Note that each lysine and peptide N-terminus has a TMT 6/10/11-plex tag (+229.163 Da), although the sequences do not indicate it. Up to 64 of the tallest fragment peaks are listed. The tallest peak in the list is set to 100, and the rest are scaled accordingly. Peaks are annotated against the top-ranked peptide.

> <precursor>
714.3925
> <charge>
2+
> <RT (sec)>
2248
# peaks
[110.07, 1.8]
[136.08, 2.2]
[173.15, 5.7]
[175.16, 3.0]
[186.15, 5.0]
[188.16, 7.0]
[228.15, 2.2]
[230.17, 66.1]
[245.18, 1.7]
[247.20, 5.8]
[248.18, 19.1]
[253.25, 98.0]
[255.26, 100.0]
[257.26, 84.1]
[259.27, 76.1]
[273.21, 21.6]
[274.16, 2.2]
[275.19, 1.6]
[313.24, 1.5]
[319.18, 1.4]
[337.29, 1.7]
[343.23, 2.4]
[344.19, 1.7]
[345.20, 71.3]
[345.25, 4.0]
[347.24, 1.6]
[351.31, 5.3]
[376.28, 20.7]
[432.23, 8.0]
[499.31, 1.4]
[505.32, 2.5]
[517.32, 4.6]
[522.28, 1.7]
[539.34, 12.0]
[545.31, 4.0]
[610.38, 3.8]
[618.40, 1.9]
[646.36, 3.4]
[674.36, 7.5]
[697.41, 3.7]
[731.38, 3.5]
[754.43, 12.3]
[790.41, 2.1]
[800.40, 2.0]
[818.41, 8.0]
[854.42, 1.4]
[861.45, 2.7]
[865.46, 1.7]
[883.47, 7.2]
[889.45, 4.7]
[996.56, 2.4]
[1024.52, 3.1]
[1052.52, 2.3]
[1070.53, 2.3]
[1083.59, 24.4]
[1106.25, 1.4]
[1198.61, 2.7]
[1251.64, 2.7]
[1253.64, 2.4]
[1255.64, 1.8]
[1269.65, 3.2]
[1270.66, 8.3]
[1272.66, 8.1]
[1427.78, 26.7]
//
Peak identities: 376.28 y1 +K, 539.34 y2 +Y, 610.38 y3 +A, 697.41 y4 +S, 754.43 y5 +G, 883.47 y6 +E, 996.56 y7 +I, 1083.59 y8 +S, 345.20 b1 +N[Deamidated], 432.23 b2 +S, 545.31 b3 +I, 674.36 b4 +E, 731.38 b5 +G, 818.41 b6 +S, 889.45 b7 +A, 1052.52 b8 +Y, 865.46 y6-H2O, 800.40 b6-H2O, 517.32 a3, 646.36 a4, 790.41 a6, 861.45 a7, 1024.52 a8, 1427.78 prec, 136.08 imm Y, 230.17 whole tag
Putative peptide: N[Deamidated]SIEGSAYK [confident]
Modified residues: deamidation on N1; Theoretical neutral mass: 1426.7710 Da; Mass error: -0.4 ppm; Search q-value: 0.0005; Order not shown by the fragments: none

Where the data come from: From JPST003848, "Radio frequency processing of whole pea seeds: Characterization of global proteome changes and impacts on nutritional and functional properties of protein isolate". Species sampled: Lathyrus oleraceus subsp. oleraceus. Sample details: material: seed protein isolate. Enzyme: trypsin. Acquisition instrument: Q Exactive.